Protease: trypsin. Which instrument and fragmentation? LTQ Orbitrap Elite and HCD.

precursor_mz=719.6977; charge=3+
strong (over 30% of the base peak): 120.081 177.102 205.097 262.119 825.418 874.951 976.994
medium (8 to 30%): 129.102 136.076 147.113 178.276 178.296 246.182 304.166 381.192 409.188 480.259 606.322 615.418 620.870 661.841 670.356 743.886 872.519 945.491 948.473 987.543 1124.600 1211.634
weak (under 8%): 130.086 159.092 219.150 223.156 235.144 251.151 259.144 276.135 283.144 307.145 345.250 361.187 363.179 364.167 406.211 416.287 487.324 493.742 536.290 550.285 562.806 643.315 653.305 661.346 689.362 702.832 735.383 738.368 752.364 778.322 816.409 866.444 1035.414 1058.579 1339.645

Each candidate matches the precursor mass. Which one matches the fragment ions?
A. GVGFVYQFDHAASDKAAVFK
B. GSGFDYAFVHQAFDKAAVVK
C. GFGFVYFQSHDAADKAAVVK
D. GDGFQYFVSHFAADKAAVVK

Choose C, GFGFVYFQSHDAADKAAVVK. Matched ions (b and y): 2 for A, 6 for B, 20 for C and 7 for D.

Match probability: 99%
Matched peaks:
147.113	y1
246.182	y2
345.250	y3
416.287	y4
487.324	y5
615.418	y6
872.519	y9
987.543	y10
1124.600	y11
562.806	y11++
1211.634	y12
606.322	y12++
670.356	y13++
743.886	y14++
825.418	y15++
874.951	y16++
976.994	y18++
205.097	b2
262.119	b3
409.188	b4
129.102	y1-H2O
130.086	y1-NH3
661.346	y13-H2O++
661.841	y13-NH3++
816.409	y15-H2O++
866.444	y16-NH3++
653.305	b6-H2O
177.102	a2
381.192	a4
276.135	int. FQ
304.166	int. GFV
120.081	immonium F
136.076	immonium Y